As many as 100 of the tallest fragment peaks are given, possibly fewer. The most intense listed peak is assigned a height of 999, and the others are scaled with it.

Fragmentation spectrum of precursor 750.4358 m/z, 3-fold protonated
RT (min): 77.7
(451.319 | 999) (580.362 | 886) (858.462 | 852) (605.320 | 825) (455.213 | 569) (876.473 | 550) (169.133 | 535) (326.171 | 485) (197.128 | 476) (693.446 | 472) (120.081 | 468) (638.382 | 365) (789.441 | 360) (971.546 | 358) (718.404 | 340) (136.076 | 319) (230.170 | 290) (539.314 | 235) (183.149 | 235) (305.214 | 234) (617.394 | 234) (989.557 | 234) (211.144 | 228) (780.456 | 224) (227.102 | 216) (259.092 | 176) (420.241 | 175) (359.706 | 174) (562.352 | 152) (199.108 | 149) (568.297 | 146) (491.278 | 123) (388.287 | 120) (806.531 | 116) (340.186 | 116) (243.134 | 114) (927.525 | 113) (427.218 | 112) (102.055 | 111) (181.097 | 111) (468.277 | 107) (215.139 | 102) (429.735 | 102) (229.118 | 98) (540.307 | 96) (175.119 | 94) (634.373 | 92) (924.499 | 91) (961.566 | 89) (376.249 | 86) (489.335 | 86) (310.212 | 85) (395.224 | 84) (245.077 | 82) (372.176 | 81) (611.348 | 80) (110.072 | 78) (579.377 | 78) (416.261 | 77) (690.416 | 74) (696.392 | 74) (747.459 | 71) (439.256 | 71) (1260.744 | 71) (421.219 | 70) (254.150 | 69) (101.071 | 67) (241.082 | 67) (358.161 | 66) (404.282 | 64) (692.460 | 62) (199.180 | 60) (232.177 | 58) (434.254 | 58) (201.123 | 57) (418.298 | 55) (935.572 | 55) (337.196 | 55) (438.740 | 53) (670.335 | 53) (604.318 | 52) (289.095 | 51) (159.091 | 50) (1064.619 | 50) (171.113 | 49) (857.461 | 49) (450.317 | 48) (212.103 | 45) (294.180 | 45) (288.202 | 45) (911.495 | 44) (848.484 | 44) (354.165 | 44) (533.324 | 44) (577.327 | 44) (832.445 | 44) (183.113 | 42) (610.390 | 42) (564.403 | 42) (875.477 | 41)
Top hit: (tmtpro)-DANLASIPVEELIEK(tmtpro)
Estimated probability: 0.99
Mods: a TMTpro tag on the N-terminus and a TMTpro tag on K15; Theoretical neutral mass: 2248.2812 Da; Intensity explained: 51%; Backbone bonds with an ion: 13 of 14
Fragment ions: imm. E = 102.055, cleaved tag = 305.214, IPV internal = 310.212, PVE internal = 326.171, EEL-H2O internal = 354.165, VEE internal = 358.161, EEL internal = 372.176, b1 = 420.241, IPVE internal = 439.256, y1 = 451.319, PVEE internal = 455.213, b2 = 491.278, y2-H2O = 562.352, PVEEL internal = 568.297, a3 = 577.327, y2 = 580.362, b3 = 605.320, y3 = 693.446, b4 = 718.404, b5 = 789.441, y4 = 806.531, a6 = 848.484, b6-H2O = 858.462, b6 = 876.473, y5 = 935.572, a7 = 961.566, b7-H2O = 971.546, b7 = 989.557, y6 = 1064.619, y8 = 1260.744

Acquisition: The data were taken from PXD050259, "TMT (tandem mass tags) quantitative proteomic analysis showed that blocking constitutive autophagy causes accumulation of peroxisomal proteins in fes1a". The sample analysed here came from Arabidopsis thaliana. Protein digestion was performed with trypsin. Instrument = Q Exactive HF; fragmentation = HCD.